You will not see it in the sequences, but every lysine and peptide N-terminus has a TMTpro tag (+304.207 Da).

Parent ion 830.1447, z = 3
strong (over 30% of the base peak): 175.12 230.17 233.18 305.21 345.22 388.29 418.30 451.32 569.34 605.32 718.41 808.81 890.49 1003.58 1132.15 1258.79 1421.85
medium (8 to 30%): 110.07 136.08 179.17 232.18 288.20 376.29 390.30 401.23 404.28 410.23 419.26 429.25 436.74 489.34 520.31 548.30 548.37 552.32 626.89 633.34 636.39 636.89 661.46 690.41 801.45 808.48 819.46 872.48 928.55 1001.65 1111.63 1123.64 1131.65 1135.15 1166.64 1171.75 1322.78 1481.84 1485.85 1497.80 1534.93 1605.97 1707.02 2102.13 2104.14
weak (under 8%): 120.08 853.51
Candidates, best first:
1) NEGITALYSGLKPTM(+15.99)IR [0.99]
Mods: oxidation on M15
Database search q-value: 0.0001
Observed mass: 2487.412 Da
Assignments:
p-CH4SO(3+) 808.81
cleaved tag 305.21
b6 890.49
y5-CH4SO 569.34
b4 718.41
y1 175.12
b3 605.32
y9-CH4SO 1258.79
y10-CH4SO 1421.85
b7 1003.58
y13-CH4SO 1707.02
y5 633.34
immonium Y 136.08
b2 548.30
b5 819.46
a4 690.41
b1 419.26
y11-CH4SO 1534.93
y6-CH4SO 1001.65
y8-CH4SO 1171.75
y12-CH4SO 1605.97
b8 1166.64
b12(2+) 928.55
a2 520.31
b5-H2O 801.45
y2 288.20
y10 1485.85
y9 1322.78
b6-H2O 872.48

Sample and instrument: organism=Mus musculus. Enzyme: trypsin. Spectra were recorded on Orbitrap Exploris 480 using HCD fragmentation.